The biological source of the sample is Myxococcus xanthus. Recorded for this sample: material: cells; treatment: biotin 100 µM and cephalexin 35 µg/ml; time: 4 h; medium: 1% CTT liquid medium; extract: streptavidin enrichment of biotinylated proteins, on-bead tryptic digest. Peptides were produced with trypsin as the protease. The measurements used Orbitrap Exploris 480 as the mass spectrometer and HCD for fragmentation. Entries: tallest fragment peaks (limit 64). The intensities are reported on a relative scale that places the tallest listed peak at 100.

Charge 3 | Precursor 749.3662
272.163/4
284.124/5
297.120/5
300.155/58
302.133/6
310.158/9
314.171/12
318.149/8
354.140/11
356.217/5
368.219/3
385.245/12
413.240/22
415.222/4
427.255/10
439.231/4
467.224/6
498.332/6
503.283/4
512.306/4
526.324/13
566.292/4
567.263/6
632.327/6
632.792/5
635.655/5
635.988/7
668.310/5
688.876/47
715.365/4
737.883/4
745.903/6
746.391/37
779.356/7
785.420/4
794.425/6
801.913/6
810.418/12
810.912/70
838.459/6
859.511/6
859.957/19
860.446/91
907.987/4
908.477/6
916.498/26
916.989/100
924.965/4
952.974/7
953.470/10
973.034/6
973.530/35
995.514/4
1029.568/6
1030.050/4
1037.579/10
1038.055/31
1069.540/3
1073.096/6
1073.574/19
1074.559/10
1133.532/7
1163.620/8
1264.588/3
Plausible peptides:
#1 EGQGLVVVEAMK(+226.08)M(+15.99)ENELK, 35%
Neutral mass: 2245.077 Da
What each peak is:
297.120: b3-18
354.140: b4-18
467.224: b5-18
503.283: y4
566.292: b6-18
567.263: y7^2
632.327: y5
632.792: y8^2
668.310: y9^2
715.365: y6-64
779.356: y6
1069.540: y7-64
1133.532: y7
1264.588: y8